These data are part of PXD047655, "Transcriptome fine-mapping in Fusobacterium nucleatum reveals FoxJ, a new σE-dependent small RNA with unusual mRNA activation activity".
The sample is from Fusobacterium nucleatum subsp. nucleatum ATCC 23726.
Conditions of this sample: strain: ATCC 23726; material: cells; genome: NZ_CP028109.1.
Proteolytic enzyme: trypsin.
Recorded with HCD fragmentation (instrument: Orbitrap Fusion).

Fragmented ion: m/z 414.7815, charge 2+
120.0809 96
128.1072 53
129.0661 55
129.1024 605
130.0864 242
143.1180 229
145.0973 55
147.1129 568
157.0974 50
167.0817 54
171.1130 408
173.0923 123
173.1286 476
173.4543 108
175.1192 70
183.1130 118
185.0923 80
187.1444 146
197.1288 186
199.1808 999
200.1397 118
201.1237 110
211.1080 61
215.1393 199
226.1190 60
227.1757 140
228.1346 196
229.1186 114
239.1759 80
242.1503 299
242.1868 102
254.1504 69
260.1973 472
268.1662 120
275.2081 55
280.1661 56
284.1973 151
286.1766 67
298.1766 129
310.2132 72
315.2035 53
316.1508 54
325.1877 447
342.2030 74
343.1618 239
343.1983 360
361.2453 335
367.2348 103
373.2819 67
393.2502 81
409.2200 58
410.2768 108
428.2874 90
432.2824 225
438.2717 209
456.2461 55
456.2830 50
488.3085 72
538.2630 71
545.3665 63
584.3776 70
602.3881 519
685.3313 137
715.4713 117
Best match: LLGLATLK
ID confidence: 99%
Mass error: +0.5 ppm
Bond coverage: 7 of 7
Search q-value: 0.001
Taxon: Fusobacterium nucleatum
Peaks accounted for:
120.0809 96 ?
128.1072 53 ?
129.0661 55 ?
129.1024 605 y1-H2O
130.0864 242 y1-NH3
143.1180 229 ?
145.0973 55 ?
147.1129 568 y1
157.0974 50 ?
167.0817 54 ?
171.1130 408 ?
173.0923 123 ?
173.1286 476 ?
173.4543 108 ?
175.1192 70 ?
183.1130 118 ?
185.0923 80 ?
187.1444 146 ?
197.1288 186 ?
199.1808 999 a2
200.1397 118 ?
201.1237 110 ?
211.1080 61 ?
215.1393 199 ?
226.1190 60 ?
227.1757 140 b2
228.1346 196 ?
229.1186 114 ?
239.1759 80 ?
242.1503 299 GLA internal
242.1868 102 y2-H2O
254.1504 69 ?
260.1973 472 y2
268.1662 120 LAT-H2O internal
275.2081 55 ?
280.1661 56 ?
284.1973 151 b3
286.1766 67 LAT internal
298.1766 129 ?
310.2132 72 ?
315.2035 53 ?
316.1508 54 ?
325.1877 447 ?
342.2030 74 ?
343.1618 239 ?
343.1983 360 GLAT internal
361.2453 335 y3
367.2348 103 ?
373.2819 67 ?
393.2502 81 ?
409.2200 58 ?
410.2768 108 ?
428.2874 90 ?
432.2824 225 y4
438.2717 209 ?
456.2461 55 ?
456.2830 50 ?
488.3085 72 ?
538.2630 71 ?
545.3665 63 y5
584.3776 70 y6-H2O
602.3881 519 y6
685.3313 137 ?
715.4713 117 y7